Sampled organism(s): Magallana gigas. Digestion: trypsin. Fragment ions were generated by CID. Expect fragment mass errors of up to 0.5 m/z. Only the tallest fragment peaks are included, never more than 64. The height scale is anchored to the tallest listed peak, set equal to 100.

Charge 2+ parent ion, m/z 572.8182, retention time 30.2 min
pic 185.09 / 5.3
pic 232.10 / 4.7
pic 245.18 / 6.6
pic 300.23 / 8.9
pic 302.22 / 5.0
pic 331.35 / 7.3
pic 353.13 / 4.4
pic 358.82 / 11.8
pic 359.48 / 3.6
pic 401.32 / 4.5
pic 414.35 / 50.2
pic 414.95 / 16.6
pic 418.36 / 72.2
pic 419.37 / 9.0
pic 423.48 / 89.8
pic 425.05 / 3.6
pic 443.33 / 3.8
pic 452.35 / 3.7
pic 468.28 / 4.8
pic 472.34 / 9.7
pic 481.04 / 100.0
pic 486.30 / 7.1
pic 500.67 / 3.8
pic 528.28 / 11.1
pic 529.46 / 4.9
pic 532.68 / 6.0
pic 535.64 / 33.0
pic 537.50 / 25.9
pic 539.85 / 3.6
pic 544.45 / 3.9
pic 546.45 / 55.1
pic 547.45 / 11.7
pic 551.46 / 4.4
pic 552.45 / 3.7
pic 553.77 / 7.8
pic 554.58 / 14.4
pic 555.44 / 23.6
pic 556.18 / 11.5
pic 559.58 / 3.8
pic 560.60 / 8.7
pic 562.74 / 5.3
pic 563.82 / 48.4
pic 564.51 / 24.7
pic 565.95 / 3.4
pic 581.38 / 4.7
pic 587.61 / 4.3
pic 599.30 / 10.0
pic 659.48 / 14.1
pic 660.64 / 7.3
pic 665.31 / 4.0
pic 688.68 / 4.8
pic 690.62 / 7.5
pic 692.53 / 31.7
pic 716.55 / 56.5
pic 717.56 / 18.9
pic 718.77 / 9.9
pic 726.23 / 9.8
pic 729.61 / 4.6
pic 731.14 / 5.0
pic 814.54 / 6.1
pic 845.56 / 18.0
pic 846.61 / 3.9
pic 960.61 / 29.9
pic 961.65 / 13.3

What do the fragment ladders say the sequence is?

From precursor m/z 572.8182 and charge 2+, the neutral mass comes to 1143.622 Da.

y series | from C-terminus | start H2O + H+ (19.018):
y2 232.10: +213.08 = maybe G + R, or N + V; order not shown
y3 331.35: +99.25 = V
y4 418.36: +87.01 = S
y5 546.45: +128.09 = K/Q
y6 659.48: +113.03 = L/I
y7 716.55: +57.07 = G
y8 845.56: +129.01 = E
y9 960.61: +115.05 = D
Spacing between the final y ion and MH+: 184.02 = maybe A + L/I, or P + S; order not shown

Reading from the N-terminal end, the b series starts at a proton (1.007):
b2 185.09: +184.08 = maybe A + L/I, or P + S; order not shown
b3 300.23: +115.14 = D
b ion 486.30: +186.07 = maybe W, or A + D, or E + G, or S + V; order not shown
b ion 599.30: +113.00 = L/I
b ion 814.54: +215.24 = maybe K/Q + S, or N + T; order not shown
The last b ion falls 312.08 short of MH+ minus water, which corresponds to a gap consistent with R + R

From these steps alone: [184.08 Da]DEGL(K/Q)SV[213.08 Da]. Leu and Ile weigh the same, so both are written L.

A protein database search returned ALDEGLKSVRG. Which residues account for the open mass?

184.08: AL, 184.121 by calculation
213.08: RG, 213.123 by calculation
The whole peptide comes to 1143.625 Da, against 1143.622 measured.

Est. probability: 99%
What each peak is: 185.09 -> b(2), 232.10 -> y(2), 300.23 -> b(3), 331.35 -> y(3), 358.82 -> y(7)^2+, 414.35 -> y(8)-18^2+, 418.36 -> y(4), 419.37 -> y(4) isotope, 423.48 -> y(8)^2+, 468.28 -> b(5)-18, 481.04 -> y(9)^2+, 486.30 -> b(5), 535.64 -> b(10)^2+, 537.50 -> y(10)^2+, 546.45 -> y(5), 547.45 -> y(5) isotope, 563.82 -> precursor-18^2+, 581.38 -> b(6)-18, 599.30 -> b(6), 659.48 -> y(6), 660.64 -> y(6) isotope, 716.55 -> y(7), 717.56 -> y(7) isotope, 814.54 -> b(8), 845.56 -> y(8), 846.61 -> y(8) isotope, 960.61 -> y(9), 961.65 -> y(9) isotope